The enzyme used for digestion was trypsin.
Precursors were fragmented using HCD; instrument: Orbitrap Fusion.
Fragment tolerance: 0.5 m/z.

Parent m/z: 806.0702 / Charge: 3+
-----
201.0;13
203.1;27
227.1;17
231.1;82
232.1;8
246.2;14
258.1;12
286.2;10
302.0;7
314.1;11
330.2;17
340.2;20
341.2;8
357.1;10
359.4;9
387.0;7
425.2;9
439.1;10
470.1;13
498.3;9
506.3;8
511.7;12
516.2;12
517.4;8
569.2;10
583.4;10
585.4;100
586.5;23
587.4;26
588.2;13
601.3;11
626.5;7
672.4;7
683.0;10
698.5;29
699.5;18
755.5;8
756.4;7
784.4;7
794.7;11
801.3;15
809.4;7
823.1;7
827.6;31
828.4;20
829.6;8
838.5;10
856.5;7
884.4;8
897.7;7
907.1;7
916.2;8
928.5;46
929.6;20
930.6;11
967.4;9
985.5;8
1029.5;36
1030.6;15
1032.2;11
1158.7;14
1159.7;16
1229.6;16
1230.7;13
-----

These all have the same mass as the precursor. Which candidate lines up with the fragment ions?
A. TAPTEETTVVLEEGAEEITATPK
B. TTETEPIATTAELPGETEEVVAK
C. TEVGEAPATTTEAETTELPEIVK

Candidate C. Totals of matched b and y ions: 3 for A, 3 for B and 16 for C.

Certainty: 0.99
Fragment annotation: 203.1 -> a2 | 231.1 -> b2 | 246.2 -> y2 | 330.2 -> b3 | 359.4 -> y3 | 498.3 -> b5-H2O | 516.2 -> b5 | 569.2 -> b6-H2O | 585.4 -> y5 | 586.5 -> y5 iso1 | 587.4 -> b6 | 588.2 -> b6 iso1 | 698.5 -> y6 | 755.5 -> b8 | 809.4 -> y7-H2O | 827.6 -> y7 | 838.5 -> b9-H2O | 856.5 -> b9 | 928.5 -> y8 | 929.6 -> y8 iso1 | 1029.5 -> y9 or b20++ | 1158.7 -> y10 | 1229.6 -> y11 | 1230.7 -> y11 iso1